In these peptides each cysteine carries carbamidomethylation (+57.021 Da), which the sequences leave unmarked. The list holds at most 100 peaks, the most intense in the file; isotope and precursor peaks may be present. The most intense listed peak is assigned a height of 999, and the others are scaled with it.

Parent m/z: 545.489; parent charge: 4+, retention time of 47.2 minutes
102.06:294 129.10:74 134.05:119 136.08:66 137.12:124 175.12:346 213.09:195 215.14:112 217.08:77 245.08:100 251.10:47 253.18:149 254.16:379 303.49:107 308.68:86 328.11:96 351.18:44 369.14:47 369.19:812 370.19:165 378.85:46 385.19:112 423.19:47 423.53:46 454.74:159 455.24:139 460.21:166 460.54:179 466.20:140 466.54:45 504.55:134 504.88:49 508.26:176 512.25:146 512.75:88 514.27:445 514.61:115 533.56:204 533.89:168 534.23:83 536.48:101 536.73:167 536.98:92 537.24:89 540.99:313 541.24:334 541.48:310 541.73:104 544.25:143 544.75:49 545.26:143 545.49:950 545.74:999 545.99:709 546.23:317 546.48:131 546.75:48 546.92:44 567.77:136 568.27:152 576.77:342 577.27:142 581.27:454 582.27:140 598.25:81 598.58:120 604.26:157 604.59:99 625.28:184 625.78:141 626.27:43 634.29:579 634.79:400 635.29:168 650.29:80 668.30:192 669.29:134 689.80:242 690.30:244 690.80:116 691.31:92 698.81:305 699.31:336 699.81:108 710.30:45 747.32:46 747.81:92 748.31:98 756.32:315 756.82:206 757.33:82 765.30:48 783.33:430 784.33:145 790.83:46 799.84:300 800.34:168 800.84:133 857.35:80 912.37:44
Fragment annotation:
175.12	y1 +R
308.68	y4^2 +RER
454.74	y6^2 +YE
303.49	y6^3
512.25	y7^2 +D
576.77	y8^2 +E
634.29	y9^2 +D
423.19	y9^3
698.81	y10^2 +E
756.32	y11^2 +D
504.55	y11^3
799.84	y12^2 +S
533.56	y12^3
857.35	y13^2 +D
604.26	y14^3 +P
254.16	b2 +RP
369.19	b3 +D
581.27	b5 +PD
668.30	b6 +S
783.33	b7 +D
912.37	b8 +E
567.77	y8-H2O^2
568.27	y8-NH3^2
625.28	y9-H2O^2
689.80	y10-H2O^2
747.32	y11-H2O^2
747.81	y11-NH3^2
790.83	y12-H2O^2
351.18	b3-H2O
650.29	b6-H2O
540.99	precursor-H2O^4
545.49	precursor^4
213.09	internal PD
217.08	internal DE-CO
245.08	internal DE
328.11	internal DPD
102.06	imm. E
136.08	imm. Y
370.19	b3 isotope
423.53	y9^3 isotope
455.24	y6^2 isotope
504.88	y11^3 isotope
512.75	y7^2 isotope
541.24	precursor-H2O^4 isotope
541.48	precursor-H2O^4 2nd isotope
541.73	precursor-H2O^4 3rd isotope
545.74	precursor^4 isotope
545.99	precursor^4 2nd isotope
577.27	y8^2 isotope
582.27	b5 isotope
604.59	y14^3 isotope
634.79	y9^2 isotope
635.29	y9^2 2nd isotope
690.30	y10-H2O^2 isotope
699.31	y10^2 isotope
699.81	y10^2 2nd isotope
748.31	y11-NH3^2 isotope
756.82	y11^2 isotope
757.33	y11^2 2nd isotope
784.33	b7 isotope
800.34	y12^2 isotope
800.84	y12^2 2nd isotope
Ranking:
#1 RPDPDSDEDEDYERERR 0.99
Calculated mass: 2177.9210 Da | Measured neutral mass: 2177.927 Da | Order not shown by the fragments: R1-P2, Y12-E13, R14-R16

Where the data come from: The sample derives from Homo sapiens. Sample details: material: prostate tissue, FFPE radical prostatectomy; extract: whole cell protein extract, FASP digest; method: super-SILAC spike-in, SAX fractionation, Q Exactive. Digestion of the proteins employed trypsin. Ion dissociation was performed by HCD.